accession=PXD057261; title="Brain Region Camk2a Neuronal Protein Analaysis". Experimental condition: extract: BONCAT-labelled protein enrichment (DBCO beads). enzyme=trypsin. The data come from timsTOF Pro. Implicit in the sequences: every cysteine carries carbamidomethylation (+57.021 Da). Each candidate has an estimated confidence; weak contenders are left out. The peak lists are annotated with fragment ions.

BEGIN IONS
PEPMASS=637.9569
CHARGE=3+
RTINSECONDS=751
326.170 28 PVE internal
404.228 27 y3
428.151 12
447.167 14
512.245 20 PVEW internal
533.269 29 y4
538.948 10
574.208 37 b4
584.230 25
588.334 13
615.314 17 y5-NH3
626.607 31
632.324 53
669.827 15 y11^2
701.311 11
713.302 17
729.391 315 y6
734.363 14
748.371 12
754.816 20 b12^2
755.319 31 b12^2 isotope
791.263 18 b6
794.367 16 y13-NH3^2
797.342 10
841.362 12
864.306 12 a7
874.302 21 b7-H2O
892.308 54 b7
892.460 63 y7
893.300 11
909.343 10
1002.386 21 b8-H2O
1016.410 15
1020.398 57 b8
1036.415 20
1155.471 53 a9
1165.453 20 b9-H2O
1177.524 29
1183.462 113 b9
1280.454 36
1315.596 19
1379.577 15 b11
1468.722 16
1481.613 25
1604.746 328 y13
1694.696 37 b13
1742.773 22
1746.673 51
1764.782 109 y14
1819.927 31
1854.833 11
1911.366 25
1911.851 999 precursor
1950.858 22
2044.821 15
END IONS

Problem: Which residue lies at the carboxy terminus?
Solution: That is lysine (K).

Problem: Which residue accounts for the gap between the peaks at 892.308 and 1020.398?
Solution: Spacing 128.090 -> lysine (K), residue mass 128.095.

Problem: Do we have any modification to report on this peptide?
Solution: None.

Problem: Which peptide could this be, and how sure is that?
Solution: FCHECGTKYPVEWAK - 99%

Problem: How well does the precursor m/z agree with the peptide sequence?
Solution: The theoretical value, m/z 637.9554, yields a relative error of +2.3 ppm.